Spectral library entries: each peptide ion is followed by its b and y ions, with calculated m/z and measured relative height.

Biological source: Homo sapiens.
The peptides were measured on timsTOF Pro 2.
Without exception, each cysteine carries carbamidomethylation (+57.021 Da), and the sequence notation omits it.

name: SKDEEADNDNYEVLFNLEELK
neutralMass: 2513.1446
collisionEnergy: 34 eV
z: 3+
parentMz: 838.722
mz: [331.161, 389.239, 446.742, 460.204, 518.282, 552.819, 559.715, 589.246, 631.366, 641.247, 660.284, 705.768, 745.409, 755.302, 775.310, 811.844, 885.379, 892.477, 942.400, 998.942, 1004.380, 1005.562, 1104.630, 1118.423, 1233.672, 1410.529]
RelativeIntensity: [216, 87, 447, 874, 394, 360, 288, 503, 484, 340, 238, 617, 999, 307, 420, 424, 310, 624, 367, 318, 284, 375, 189, 220, 348, 185]
ann: ["b3", "y3", "y7++", "b4", "y4", "y9++", "b10++", "b5", "y5", "b11++", "b6", "b12++", "y6", "b13++", "b7", "b14++", "b15++", "y7", "b16++", "b17++", "b9", "y8", "y9", "b10", "y10", "b12"]

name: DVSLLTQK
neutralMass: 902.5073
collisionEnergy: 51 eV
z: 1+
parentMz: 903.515
mz: [376.219, 415.219, 489.303, 528.303, 602.387, 629.350]
RelativeIntensity: [841, 935, 999, 104, 376, 490]
ann: ["y3", "b4", "y4", "b5", "y5", "b6"]

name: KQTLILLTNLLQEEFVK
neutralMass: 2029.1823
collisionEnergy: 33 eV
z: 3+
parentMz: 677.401
mz: [358.208, 393.250, 446.742, 569.863, 697.461, 779.393, 892.477, 911.592, 1005.562, 1025.635, 1220.652]
RelativeIntensity: [410, 352, 449, 758, 314, 999, 203, 362, 265, 372, 367]
ann: ["b3", "y3", "y7++", "b10++", "b6", "y6", "y7", "b8", "y8", "b9", "y10"]

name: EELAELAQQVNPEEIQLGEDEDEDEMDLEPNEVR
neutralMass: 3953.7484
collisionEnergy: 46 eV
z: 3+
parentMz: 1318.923
mz: [372.177, 443.214, 572.256, 614.326, 743.368, 756.377, 856.452, 884.436, 971.479, 982.389, 1012.495, 1067.442, 1102.520, 1111.563, 1131.471, 1252.535, 1322.659, 1365.582, 1422.604, 1451.701, 1693.828]
RelativeIntensity: [826, 392, 520, 999, 370, 297, 265, 274, 356, 182, 301, 374, 420, 251, 406, 401, 776, 479, 392, 219, 297]
ann: ["b3", "b4", "b5", "y5", "y6", "b7", "y7", "b8", "y8", "y16++", "b9", "y18++", "y9", "b10", "y19++", "y21++", "b12", "y23++", "y24++", "b13", "b15"]

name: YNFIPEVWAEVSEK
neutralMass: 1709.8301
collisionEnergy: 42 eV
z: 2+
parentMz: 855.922
mz: [278.114, 425.182, 462.256, 538.266, 591.298, 635.319, 662.336, 764.361, 848.415, 947.483, 1076.526, 1173.579, 1286.663]
RelativeIntensity: [579, 999, 325, 245, 199, 389, 239, 273, 359, 251, 211, 873, 432]
ann: ["b2", "b3", "y4", "b4", "y5", "b5", "y6", "b6", "y7", "y8", "y9", "y10", "y11"]

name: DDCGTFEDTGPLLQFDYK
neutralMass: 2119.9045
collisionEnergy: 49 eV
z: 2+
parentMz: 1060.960
mz: [310.176, 391.092, 425.203, 549.161, 572.271, 696.229, 700.330, 813.414, 825.272, 926.498, 940.299, 1023.551, 1041.347, 1080.572, 1098.368, 1181.620, 1296.647, 1308.505, 1425.690]
RelativeIntensity: [547, 558, 662, 510, 999, 962, 573, 436, 836, 294, 200, 400, 347, 583, 579, 216, 363, 142, 363]
ann: ["y2", "b3", "y3", "b5", "y4", "b6", "y5", "y6", "b7", "y7", "b8", "y8", "b9", "y9", "b10", "y10", "y11", "b12", "y12"]

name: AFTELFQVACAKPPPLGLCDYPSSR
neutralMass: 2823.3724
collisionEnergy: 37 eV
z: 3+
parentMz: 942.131
mz: [446.236, 449.203, 562.287, 681.330, 709.356, 724.326, 729.856, 793.903, 829.424, 837.414, 884.357, 885.966, 909.437, 936.483, 944.956, 971.019, 994.490, 1051.034, 1054.462, 1058.519, 1132.054, 1167.546, 1167.550, 1188.596, 1238.587, 1361.652]
RelativeIntensity: [569, 854, 669, 754, 899, 425, 999, 754, 749, 335, 490, 844, 579, 195, 455, 739, 654, 410, 365, 355, 470, 105, 405, 265, 509, 420]
ann: ["y4", "b4", "b5", "y12++", "b6", "y6", "y13++", "y14++", "y15++", "b7", "y7", "b16++", "y16++", "b8", "y17++", "b18++", "y18++", "b19++", "y9", "y19++", "y20++", "y10", "b10", "y21++", "b11", "y12"]

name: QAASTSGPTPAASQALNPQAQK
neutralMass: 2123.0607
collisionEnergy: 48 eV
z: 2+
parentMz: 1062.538
mz: [546.252, 571.320, 603.273, 685.363, 798.447, 801.374, 997.543, 1084.575, 1323.702, 1553.755, 1665.855]
RelativeIntensity: [805, 604, 589, 999, 518, 712, 726, 726, 381, 352, 137]
ann: ["b6", "y5", "b7", "y6", "y7", "b9", "y9", "y10", "y13", "b17", "y17"]

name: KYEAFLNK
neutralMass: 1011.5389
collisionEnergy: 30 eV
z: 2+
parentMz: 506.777
mz: [261.156, 374.240, 421.208, 492.245, 521.308, 592.345, 639.314, 721.388, 752.398, 866.441, 884.451]
RelativeIntensity: [575, 450, 443, 787, 443, 587, 999, 293, 974, 606, 481]
ann: ["y2", "y3", "b3", "b4", "y4", "y5", "b5", "y6", "b6", "b7", "y7"]

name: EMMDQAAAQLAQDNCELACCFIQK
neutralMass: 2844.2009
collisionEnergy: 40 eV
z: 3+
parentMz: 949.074
mz: [388.255, 392.131, 507.158, 520.257, 535.324, 635.216, 664.793, 695.354, 706.253, 777.291, 779.328, 843.358, 848.328, 855.385, 878.876, 926.422, 935.418, 976.386, 999.448, 1034.966, 1039.506, 1070.485, 1089.470, 1160.507, 1168.549, 1288.566, 1328.580, 1403.593, 1442.623]
RelativeIntensity: [537, 868, 725, 817, 497, 519, 999, 708, 571, 502, 565, 777, 822, 588, 468, 365, 674, 371, 57, 440, 428, 405, 982, 411, 348, 839, 251, 245, 188]
ann: ["y3", "b3", "b4", "y8++", "y4", "b5", "y10++", "y5", "b6", "b7", "y12++", "y13++", "b8", "y6", "y14++", "y7", "y15++", "b9", "y16++", "y17++", "y8", "y18++", "b10", "b11", "y9", "b12", "y10", "b13", "y11"]

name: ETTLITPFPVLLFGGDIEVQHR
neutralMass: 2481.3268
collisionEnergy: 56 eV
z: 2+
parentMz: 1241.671
mz: [312.178, 332.145, 440.236, 445.229, 539.305, 558.313, 659.361, 903.482, 1010.501, 1157.570]
RelativeIntensity: [773, 944, 804, 656, 999, 741, 734, 312, 523, 960]
ann: ["y2", "b3", "y3", "b4", "y4", "b5", "b6", "b8", "y9", "y10"]

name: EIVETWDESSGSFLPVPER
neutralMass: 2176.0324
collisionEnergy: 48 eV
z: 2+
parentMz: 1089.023
mz: [304.162, 342.202, 401.214, 471.245, 500.283, 572.293, 597.336, 710.420, 758.372, 857.488, 873.399, 1001.541, 1002.441, 1088.573, 1089.474, 1175.605, 1176.505, 1304.648, 1320.559, 1580.712]
RelativeIntensity: [512, 354, 362, 196, 490, 415, 999, 119, 194, 260, 172, 415, 199, 376, 537, 158, 141, 169, 183, 30]
ann: ["y2", "b3", "y3", "b4", "y4", "b5", "y5", "y6", "b6", "y7", "b7", "y9", "b8", "y10", "b9", "y11", "b10", "y12", "b12", "b14"]

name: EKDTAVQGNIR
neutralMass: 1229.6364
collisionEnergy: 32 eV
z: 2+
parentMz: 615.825
mz: [175.119, 288.203, 459.267, 545.257, 587.326, 644.325, 686.394, 757.432, 772.384, 858.479, 973.506]
RelativeIntensity: [46, 726, 876, 551, 999, 505, 515, 263, 469, 247, 319]
ann: ["y1", "y2", "y4", "b5", "y5", "b6", "y6", "y7", "b7", "y8", "y9"]